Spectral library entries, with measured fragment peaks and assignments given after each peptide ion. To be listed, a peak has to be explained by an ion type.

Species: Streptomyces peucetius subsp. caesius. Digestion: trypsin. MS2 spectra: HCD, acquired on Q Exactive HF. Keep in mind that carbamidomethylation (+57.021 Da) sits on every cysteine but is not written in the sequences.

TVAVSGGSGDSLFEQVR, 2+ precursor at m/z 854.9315
143.118	265	VA-CO internal
171.113	142	VA internal
173.129	702	a2
175.119	242	y1
187.108	47	VS internal
201.124	869	b2
254.149	68	b3-H2O
258.145	77	AVS internal
272.161	999	b3
274.189	65	y2
343.235	98	a4
371.230	80	b4
402.247	135	y3
531.289	122	y4
678.357	195	y5
791.449	69	y6
878.475	369	y7
993.501	75	y8
1050.526	225	y9
1137.557	158	y10
1194.579	181	y11
1251.599	425	y12
1320.622	72	y13-H2O
1338.631	899	y13
1437.703	118	y14
1508.732	117	y15
Est. probability: 99%

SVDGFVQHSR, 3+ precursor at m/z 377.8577
84.045	64	imm. Q-NH3
88.040	30	imm. D
101.072	47	imm. Q
110.072	143	imm. H
112.087	56	imm. R-NH3
120.081	999	imm. F
158.093	58	y1-NH3
159.113	750	a2
175.119	287	y1
187.107	67	b2
228.135	30	VQ internal
255.133	35	y4-H2O(2+)
262.150	93	y2
320.123	93	DGF internal
399.210	143	y3
415.715	27	y7(2+)
509.255	39	y4-H2O
510.243	52	y4-NH3
527.269	227	y4
626.338	191	y5
Est. probability: 99%